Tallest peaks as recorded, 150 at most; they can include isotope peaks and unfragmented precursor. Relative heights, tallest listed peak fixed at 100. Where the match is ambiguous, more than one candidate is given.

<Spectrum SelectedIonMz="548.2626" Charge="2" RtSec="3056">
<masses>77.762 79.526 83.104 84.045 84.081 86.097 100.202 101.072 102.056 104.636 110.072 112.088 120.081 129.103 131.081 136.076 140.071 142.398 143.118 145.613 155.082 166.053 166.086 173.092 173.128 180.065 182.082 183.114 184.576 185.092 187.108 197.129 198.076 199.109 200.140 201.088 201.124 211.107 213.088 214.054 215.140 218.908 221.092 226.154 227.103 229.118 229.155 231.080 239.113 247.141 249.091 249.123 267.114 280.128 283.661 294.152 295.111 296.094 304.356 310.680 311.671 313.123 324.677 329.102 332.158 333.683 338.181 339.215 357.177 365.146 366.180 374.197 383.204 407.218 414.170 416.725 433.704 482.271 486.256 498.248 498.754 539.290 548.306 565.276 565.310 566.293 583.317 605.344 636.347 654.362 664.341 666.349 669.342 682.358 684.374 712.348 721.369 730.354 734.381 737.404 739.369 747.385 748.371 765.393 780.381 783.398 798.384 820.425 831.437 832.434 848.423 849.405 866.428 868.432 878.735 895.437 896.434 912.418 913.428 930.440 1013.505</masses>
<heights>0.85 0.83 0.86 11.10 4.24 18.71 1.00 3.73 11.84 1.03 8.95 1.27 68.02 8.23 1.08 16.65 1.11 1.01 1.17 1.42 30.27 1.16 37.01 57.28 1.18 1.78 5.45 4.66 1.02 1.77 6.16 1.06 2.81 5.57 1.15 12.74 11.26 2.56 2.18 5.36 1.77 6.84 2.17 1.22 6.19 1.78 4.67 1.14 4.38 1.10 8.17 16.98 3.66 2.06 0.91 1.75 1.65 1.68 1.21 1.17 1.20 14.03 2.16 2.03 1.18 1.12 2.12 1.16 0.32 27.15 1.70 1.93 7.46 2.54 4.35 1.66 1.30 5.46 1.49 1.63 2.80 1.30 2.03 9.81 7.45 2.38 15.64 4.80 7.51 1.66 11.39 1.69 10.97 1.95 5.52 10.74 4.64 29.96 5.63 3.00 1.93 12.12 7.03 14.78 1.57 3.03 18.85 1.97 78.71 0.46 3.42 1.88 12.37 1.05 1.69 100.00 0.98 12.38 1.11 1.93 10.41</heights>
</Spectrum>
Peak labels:
166.086	y1 +F
313.123	y2 +M(ox)
414.170	y3 +T
669.342	y5 +RV
798.384	y6 +E
895.437	y7 +P
201.088	b2 +EA
682.358	b6
783.398	b7 +T
930.440	b8 +M(ox)
249.123	y2-CH4SO
295.111	y2-H2O
605.344	y5-CH4SO
734.381	y6-CH4SO
780.381	y6-H2O
831.437	y7-CH4SO
280.128	b3-H2O
565.276	b5-H2O
664.341	b6-H2O
765.393	b7-H2O
102.056	a1
173.092	a2
654.362	a6
173.128	internal-VT-CO
183.114	internal-VT-H2O
199.109	internal-PE-CO
201.124	internal-VT
227.103	internal-PE
231.080	internal-TM(ox)-H2O
249.091	internal-TM(ox)
383.204	internal-PER
482.271	internal-PERV
730.354	internal-PERVTM(ox)
84.045	E-H2O immonium
112.088	R-NH3 immonium
120.081	F immonium
832.434	y7-CH4SO isotope
896.434	y7 isotope
Top candidate: EAPERVTM(ox)F (prob. 0.99)
Calculated mass: 1094.5066 Da
Error: +3.6 ppm
Explained intensity: 63%
Bonds covered: 6 of 8
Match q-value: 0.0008
Order not fixed by the main ion series: E1-A2, R5-V6

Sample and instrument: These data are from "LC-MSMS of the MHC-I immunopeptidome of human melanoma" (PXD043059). The sample material stems from Homo sapiens. Tissue or cell lysis in CHAPS buffer, MHC I immunoprecipitation with W6/32 antibody beads, acid elution, C18 stage-tip peptide isolation; nanoLC-MS/MS on Orbitrap (Q Exactive HF / HF-X), positive mode, data-dependent acquisition. Recorded for this sample: extract: MHC class I immunoprecipitated peptides. Note that the peptides were measured with no protease digestion.